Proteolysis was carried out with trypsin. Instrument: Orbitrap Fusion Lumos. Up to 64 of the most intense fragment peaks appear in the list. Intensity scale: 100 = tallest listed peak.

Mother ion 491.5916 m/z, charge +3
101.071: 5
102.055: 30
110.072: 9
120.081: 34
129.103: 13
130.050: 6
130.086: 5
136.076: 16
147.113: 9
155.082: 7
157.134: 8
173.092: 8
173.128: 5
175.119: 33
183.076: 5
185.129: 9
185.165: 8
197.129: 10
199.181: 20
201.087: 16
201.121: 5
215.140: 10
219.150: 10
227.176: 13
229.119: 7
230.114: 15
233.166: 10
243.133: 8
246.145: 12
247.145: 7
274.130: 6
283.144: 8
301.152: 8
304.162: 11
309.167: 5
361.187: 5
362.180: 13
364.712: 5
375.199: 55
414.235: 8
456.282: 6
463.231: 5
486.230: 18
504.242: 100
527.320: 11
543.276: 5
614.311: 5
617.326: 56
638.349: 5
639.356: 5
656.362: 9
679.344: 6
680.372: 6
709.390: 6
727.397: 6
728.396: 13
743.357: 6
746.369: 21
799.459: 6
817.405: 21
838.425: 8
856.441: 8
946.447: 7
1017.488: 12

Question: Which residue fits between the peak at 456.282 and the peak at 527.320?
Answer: Observed 71.038, residue mass 71.037, matched to alanine (A).

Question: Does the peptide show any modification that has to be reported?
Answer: No modifications to list.

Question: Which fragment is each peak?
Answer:
- y1, 175.12
- y2, 304.16
- y3, 375.20
- y4, 504.24
- y5, 617.33
- y5(2+), 309.17
- y6, 746.37
- y7, 817.41
- y8, 946.45
- y9, 1017.49
- b2, 227.18
- b4, 456.28
- b5, 527.32
- b6, 656.36
- b7, 727.40
- b8, 856.44
- y4-H2O, 486.23
- b6-H2O, 638.35
- b7-H2O, 709.39
- b8-H2O, 838.43
- a2, 199.18
- internal AE-CO, 173.09
- internal AE-H2O, 183.08
- internal LT-H2O, 197.13
- internal AE, 201.09
- internal LT, 215.14
- internal TQ, 230.11
- internal EI, 243.13
- internal TQA, 301.15
- internal LTQA, 414.24
- immonium Q, 101.07
- immonium E, 102.06

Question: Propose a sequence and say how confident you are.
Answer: ILTQAEAEIEAER (prob. 99%)

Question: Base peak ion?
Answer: At m/z 504.242 the ion is y4, which denotes the last 4 residues (EAER), charge 1+.